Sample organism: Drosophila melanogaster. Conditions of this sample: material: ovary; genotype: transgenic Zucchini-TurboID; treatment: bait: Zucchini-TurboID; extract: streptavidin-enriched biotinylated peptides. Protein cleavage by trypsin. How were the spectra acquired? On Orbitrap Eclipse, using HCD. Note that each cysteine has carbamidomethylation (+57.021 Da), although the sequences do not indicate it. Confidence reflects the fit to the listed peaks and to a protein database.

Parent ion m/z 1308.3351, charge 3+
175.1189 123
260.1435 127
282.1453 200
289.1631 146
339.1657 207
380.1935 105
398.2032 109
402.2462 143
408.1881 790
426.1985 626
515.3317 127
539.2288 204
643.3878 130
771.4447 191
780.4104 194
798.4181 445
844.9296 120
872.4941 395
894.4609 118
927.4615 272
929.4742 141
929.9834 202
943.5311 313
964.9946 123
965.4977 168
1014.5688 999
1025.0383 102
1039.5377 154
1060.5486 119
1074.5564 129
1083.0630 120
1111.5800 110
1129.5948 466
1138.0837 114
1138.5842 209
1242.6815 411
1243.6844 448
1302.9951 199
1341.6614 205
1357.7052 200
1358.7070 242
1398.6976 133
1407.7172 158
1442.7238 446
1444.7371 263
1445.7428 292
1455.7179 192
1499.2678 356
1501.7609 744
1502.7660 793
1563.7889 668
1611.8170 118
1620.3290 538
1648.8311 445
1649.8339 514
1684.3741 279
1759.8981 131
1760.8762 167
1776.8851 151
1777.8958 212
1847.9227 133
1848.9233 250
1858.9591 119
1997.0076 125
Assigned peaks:
y1: 175.1189
int MK: 260.1435
b3: 282.1453
y2: 289.1631
b4: 339.1657
a5: 398.2032
y3: 402.2462
b5-H2O: 408.1881
b5: 426.1985
y4: 515.3317
b6-H2O: 539.2288
y5: 643.3878
y6: 771.4447
b8-H2O: 780.4104
b8: 798.4181
y7: 872.4941
b9: 927.4615
b17^2+: 929.4742
b17^2+ isotope: 929.9834
y8: 943.5311
b18^2+: 964.9946
b18^2+ isotope: 965.4977
y9: 1014.5688
b11: 1111.5800
y10: 1129.5948
b21^2+: 1138.0837
b21^2+ isotope: 1138.5842
y11: 1242.6815
y11 isotope: 1243.6844
y12: 1357.7052
y12 isotope: 1358.7070
y13: 1444.7371
y13 isotope: 1445.7428
y14: 1501.7609
y14 isotope: 1502.7660
y15: 1648.8311
y15 isotope: 1649.8339
y16: 1776.8851
y16 isotope: 1777.8958
y17: 1847.9227
y17 isotope: 1848.9233
Leading candidate: [Gln->pyro-Glu]-QVAGSMKLELAQYREVAAFAQFGSDLDAATQQLLNR
Confidence in the match: near certain
Mods: cyclisation to pyroglutamate on the N-terminus | Monoisotopic mass: 3921.9683 Da | Cleavages seen: 25 of 35 | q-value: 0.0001 | Source protein: ATP synthase subunit alpha, mitochondrial (blw, P35381) | Position in protein: 427-462 | Organism: Drosophila melanogaster | Observed mass: 3921.983 Da